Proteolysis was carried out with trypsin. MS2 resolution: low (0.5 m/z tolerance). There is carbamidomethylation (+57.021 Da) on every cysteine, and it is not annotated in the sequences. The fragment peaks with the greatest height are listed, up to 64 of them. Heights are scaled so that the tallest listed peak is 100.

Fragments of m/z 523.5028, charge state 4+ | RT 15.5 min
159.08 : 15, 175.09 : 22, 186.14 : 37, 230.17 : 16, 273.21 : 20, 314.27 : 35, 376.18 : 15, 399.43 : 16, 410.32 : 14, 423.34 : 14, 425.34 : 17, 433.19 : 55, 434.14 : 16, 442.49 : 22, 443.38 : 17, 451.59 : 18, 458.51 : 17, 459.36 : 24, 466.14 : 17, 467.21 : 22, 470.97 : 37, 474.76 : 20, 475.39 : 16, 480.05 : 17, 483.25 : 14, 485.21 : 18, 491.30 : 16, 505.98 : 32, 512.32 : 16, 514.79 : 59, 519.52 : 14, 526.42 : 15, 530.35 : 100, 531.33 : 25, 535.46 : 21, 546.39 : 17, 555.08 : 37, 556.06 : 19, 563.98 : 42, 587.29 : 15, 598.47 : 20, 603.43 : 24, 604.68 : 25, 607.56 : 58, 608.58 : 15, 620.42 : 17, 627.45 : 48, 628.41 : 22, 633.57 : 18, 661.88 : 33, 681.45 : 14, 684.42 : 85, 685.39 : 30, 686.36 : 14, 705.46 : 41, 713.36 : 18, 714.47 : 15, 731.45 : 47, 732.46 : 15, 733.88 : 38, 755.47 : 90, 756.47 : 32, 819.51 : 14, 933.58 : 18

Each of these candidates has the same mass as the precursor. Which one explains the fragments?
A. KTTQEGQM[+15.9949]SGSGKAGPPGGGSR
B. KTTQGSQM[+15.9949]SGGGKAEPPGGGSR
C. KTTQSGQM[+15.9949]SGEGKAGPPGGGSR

The answer is C. How many b and y ions does each candidate match? 16 for A, 17 for B and 22 for C.

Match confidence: 99%
Ions assigned: y1 at 175.09; b2 or b4++ at 230.17; y4 at 376.18; y5 at 433.19; y5 isotope at 434.14; y10++ at 442.49; b4 at 459.36; y11++ at 470.97; y6 at 530.35; y6 isotope at 531.33; y12++ at 535.46; b5 at 546.39; y13++ at 563.98; b6 at 603.43; y14++ at 607.56; y7 at 627.45; y7 isotope at 628.41; y8 at 684.42; y8 isotope at 685.39; b7 at 731.45; b7 isotope at 732.46; y9 at 755.47; y9 isotope at 756.47